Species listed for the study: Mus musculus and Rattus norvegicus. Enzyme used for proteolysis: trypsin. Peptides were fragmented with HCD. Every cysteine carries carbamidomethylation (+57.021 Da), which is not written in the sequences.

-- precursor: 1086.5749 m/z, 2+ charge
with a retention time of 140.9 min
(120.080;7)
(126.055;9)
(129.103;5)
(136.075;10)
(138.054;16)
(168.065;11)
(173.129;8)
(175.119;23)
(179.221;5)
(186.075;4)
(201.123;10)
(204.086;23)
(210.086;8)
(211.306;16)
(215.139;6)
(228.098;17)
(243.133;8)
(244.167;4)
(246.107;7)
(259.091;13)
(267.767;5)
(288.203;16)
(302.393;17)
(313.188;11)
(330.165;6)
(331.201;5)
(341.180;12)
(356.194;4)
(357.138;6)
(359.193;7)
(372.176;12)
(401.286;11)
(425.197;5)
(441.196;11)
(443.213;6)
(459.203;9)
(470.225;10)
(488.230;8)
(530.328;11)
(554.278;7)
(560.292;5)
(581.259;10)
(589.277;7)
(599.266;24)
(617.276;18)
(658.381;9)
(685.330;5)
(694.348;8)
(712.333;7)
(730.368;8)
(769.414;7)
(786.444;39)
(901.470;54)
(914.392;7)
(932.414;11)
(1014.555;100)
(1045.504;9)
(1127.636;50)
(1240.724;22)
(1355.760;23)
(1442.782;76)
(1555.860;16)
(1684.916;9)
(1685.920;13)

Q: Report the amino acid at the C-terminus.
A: Residue: arginine (R).

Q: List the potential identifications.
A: ASSIEEISDLILDQQELLR, secure

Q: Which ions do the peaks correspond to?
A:
1014.555: y8+
1442.782: y12+
901.470: y7+
1127.636: y9+
786.444: y6+
599.266: b6-H2O+
1355.760: y11+
175.119: y1+
1240.724: y10+
617.276: b6+
228.098: b3-H2O+
1555.860: y13+
288.203: y2+
259.091: internal-EE
1685.920: y14+ iso1
372.176: internal-IEE
341.180: b4-H2O+
932.414: b9+
530.328: y4+
401.286: y3+
201.123: internal-SI
470.225: b5-H2O+
1045.504: b10+
658.381: y5+
459.203: internal-SIEE
1684.916: y14+
243.133: internal-IE
730.368: b7+
488.230: b5+
173.129: internal-SI-CO
359.193: b4+
589.277: a6+
246.107: b3+
769.414: y6-NH3+
330.165: internal-SIE
215.139: internal-IE-CO
331.201: a4+

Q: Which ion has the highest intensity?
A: Ion: y8+. m/z: 1014.555. Corresponds to the last 8 residues (LDQQELLR), charge 1+.

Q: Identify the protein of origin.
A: Electroneutral sodium bicarbonate exchanger 1 (Slc4a8, Q8JZR6, Mus musculus), residues 184 to 202 (shared; other genes: 1).

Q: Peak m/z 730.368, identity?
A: The annotation at m/z 730.368 is b7+, which stands for the first 7 residues (ASSIEEI), charge 1+.